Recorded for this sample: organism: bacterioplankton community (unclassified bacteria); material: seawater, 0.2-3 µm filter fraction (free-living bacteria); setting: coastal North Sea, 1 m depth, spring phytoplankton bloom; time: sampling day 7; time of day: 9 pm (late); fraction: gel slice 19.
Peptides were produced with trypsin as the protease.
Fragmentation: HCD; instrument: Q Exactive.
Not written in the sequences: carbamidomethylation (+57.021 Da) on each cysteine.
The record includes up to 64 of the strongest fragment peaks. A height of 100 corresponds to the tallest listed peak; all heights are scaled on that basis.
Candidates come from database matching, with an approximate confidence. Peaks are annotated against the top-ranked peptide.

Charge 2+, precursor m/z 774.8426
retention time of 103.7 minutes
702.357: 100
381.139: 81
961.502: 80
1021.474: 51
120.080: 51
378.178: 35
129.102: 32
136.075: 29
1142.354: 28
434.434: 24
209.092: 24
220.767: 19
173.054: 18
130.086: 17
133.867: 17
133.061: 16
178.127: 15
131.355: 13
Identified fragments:
imm. F	120.08
y1-H2O+	129.10
y1-NH3+	130.09
GD internal	173.05
b2+	209.09
y3+	378.18
b4+	381.14
y6+	702.36
y9+	1021.47
Peptide: (pyro)-QPGDFGFDPLNCAK
Probability correct: 0.90
Modified residues: cyclisation to pyroglutamate on the N-terminus; Elemental formula: C69H97N17O22S; Calculated monoisotopic mass: 1547.6715 Da; Matched intensity: 63%; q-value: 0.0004; Neutral mass: 1547.671 Da